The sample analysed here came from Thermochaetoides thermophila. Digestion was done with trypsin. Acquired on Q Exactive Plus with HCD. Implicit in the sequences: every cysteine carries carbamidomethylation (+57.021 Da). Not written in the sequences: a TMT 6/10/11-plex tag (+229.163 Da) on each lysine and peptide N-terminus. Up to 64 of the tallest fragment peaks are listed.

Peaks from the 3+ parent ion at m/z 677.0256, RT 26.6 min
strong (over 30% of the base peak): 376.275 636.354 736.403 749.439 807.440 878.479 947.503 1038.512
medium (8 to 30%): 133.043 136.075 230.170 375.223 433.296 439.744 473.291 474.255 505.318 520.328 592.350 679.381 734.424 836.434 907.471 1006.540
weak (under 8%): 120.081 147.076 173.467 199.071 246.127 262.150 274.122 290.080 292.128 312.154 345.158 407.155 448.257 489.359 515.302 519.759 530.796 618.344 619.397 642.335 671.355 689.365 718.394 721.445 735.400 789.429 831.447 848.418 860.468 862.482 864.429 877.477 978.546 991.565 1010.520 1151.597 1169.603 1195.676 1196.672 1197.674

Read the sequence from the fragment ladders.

The neutral mass of the precursor (m/z 677.0256, 3+) is 2028.055 Da.

y ladder, starting at 19.018 for water plus a proton, read from the C-terminus:
y1 376.275: +357.257 = K(+229.16)
y2 505.318: +129.043 = E
y3 592.350: +87.032 = S
y4 679.381: +87.031 = S
y5 736.403: +57.022 = G
y6 807.440: +71.037 = A
y8 991.565: +184.125 = a gap that may be A + L/I (this step gives no order)
Intact peptide (MH+) less the final y ion: 1037.50 = a stretch of undetermined residues

Series: b; read from: N-terminus; start: a proton (1.007):
b(n) 473.291: +472.284 = a gap that may be R + S, after taking off the terminal +229.16 (this step gives no order)
b(n) 636.354: +163.063 = Y
b(n) 749.439: +113.085 = L/I
b(n) 878.479: +129.040 = E
b(n) 1038.512: +160.033 = C(+57.02)
b(n) 1151.597: +113.085 = L/I

b 1151.597 plus y 807.440 differs from the neutral mass plus two protons by 71.03 = A

These steps get as far as (472.284 Da)YLECLAAGSSEK, leaving the gaps open. L is written for L/I.

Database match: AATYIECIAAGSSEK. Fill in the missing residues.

- [TMT6plex]-AAT: calculated 472.285, observed 472.284
Its calculated mass is 2028.060 Da, and the precursor gives 2028.055.

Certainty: very high
Peak labels:
| m/z | ion |
|---|---|
| 133.043 | immonium C(cam) |
| 136.075 | immonium Y |
| 230.170 | intact tag |
| 246.127 | int(CI-CO) |
| 274.122 | int(CI) |
| 290.080 | int(EC) |
| 345.158 | int(CIA) |
| 376.275 | y1 |
| 439.744 | y7++ |
| 473.291 | b3 |
| 505.318 | y2 |
| 592.350 | y3 |
| 618.344 | b4-H2O |
| 636.354 | b4 |
| 671.355 | prec-NH3+++ |
| 679.381 | y4 |
| 718.394 | y5-H2O |
| 721.445 | a5 |
| 736.403 | y5 |
| 749.439 | b5 |
| 789.429 | y6-H2O |
| 807.440 | y6 |
| 860.468 | b6-H2O |
| 878.479 | b6 |
| 991.565 | y8 |
| 1010.520 | a7 |
| 1038.512 | b7 |
| 1151.597 | b8 |